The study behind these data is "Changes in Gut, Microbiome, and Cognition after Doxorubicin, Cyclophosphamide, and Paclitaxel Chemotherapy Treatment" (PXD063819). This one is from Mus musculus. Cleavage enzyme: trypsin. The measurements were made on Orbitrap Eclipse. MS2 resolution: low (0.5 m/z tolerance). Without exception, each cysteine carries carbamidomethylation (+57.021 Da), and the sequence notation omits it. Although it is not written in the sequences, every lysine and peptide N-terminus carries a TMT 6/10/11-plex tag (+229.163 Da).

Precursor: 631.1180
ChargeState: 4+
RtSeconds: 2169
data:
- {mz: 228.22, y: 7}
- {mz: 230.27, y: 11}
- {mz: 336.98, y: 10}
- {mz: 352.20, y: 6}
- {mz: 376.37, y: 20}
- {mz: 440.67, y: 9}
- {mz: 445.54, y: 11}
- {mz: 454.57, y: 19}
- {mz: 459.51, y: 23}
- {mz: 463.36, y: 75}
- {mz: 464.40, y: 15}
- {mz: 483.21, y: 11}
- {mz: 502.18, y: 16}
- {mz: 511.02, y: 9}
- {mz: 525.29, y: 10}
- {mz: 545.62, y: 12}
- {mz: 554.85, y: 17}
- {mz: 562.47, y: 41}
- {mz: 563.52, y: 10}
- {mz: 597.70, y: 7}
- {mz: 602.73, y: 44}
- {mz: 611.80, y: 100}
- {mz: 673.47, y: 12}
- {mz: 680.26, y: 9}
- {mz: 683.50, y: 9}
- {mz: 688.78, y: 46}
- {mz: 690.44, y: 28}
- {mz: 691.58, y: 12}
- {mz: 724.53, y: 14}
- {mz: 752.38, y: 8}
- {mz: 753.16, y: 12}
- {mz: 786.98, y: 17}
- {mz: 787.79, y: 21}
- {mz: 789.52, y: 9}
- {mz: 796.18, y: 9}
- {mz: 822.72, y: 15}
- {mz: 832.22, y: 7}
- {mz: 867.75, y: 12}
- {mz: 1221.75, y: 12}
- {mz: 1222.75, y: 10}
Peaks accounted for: y1 = 376.37; y2 = 463.36; y3 = 562.47; y4 = 690.44; y5 = 789.52; y11(2+) = 602.73; b5 = 683.50; b7(2+) = 454.57; b8(2+) = 511.02; b10 = 1221.75; b10(2+) = 611.80; b12(2+) = 688.78; b14(2+) = 752.38; b15(2+) = 796.18; y4-NH3 = 673.47; b15-H2O(2+) = 786.98; b16-H2O(2+) = 822.72; y2+i = 464.40; y3+i = 563.52; y4+i = 691.58; b10+i = 1222.75
Top hit: VLLGAHSLSNPGAGSAAVQVSK [99%]
Modified residues: only the fixed ones | Precursor mass error: -0.0 ppm | Share of listed intensity explained: 70% | Bond coverage: 13 of 21 | Organism: Mus musculus